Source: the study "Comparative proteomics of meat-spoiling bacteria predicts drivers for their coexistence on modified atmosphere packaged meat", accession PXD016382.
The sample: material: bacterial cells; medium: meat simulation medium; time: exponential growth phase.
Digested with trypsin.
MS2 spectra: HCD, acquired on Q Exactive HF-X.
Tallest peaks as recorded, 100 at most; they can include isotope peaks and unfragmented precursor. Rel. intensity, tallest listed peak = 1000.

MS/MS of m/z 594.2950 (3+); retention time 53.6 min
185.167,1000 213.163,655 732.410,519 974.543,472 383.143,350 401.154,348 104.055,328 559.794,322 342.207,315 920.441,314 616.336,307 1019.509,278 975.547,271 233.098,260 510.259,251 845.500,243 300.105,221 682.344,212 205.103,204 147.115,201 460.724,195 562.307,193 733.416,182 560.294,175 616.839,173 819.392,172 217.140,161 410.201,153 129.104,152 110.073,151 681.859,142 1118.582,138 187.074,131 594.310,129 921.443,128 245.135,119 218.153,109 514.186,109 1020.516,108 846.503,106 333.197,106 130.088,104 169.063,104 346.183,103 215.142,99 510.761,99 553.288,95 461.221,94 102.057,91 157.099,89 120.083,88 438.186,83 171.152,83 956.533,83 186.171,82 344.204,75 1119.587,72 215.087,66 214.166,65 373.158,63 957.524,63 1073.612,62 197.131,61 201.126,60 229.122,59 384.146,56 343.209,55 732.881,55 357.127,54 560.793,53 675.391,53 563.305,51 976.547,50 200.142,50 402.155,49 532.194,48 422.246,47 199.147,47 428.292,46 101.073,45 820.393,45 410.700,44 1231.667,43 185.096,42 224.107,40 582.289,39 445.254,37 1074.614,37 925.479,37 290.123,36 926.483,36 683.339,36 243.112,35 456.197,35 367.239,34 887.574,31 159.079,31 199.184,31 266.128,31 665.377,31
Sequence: EGMTMIVVTHEMGFAK
Assignment confidence: 99%
Mods: none
Formula: C77H125N19O23S3
Share of listed intensity explained: 43%
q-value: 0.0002
Source protein: Amino acid ABC transporter ATP-binding protein (RAK27_02835, A0AAW9JVS6)
Taxon: Carnobacterium maltaromaticum
Precursor neutral mass: 1779.863 Da
Ion assignments: 401.154 b4-H2O; 104.055 imm(M); 559.794 y10²⁺; 920.441 y8; 616.336 y11²⁺; 1019.509 y9; 510.259 y9²⁺; 300.105 b3-H2O; 147.115 y1; 460.724 y8²⁺; 560.294 y10²⁺ M+1; 616.839 y11²⁺ M+1; 819.392 y7; 410.201 y7²⁺; 129.104 y1-H2O; 110.073 imm(H); 681.859 y12²⁺; 1118.582 y10; 187.074 b2; 921.443 y8 M+1; 218.153 y2; 1020.516 y9 M+1; 130.088 y1-NH3; 169.063 b2-H2O; 346.183 int(TMI); 510.761 y9²⁺ M+1; 553.288 y5; 102.057 a1; 120.083 imm(F); 344.204 int(MIV); 1119.587 y10 M+1; 201.126 y2-NH3; 560.793 y10²⁺ M+2; 200.142 y2-H2O; 402.155 b4-H2O M+1; 532.194 b5-H2O; 422.246 y4; 820.393 y7 M+1; 410.700 y7²⁺ M+1; 1231.667 y11; 445.254 int(TMIV); 290.123 a3; 159.079 a2
Apparently also in the isolation window: LVEIGLTQWK/2 at m/z 593.85, with 213.163 b2; 333.197 y2; 342.207 b3; 562.307 y4; 675.391 y5; 732.410 y6; 845.500 y7; 974.543 y8; 1073.612 y9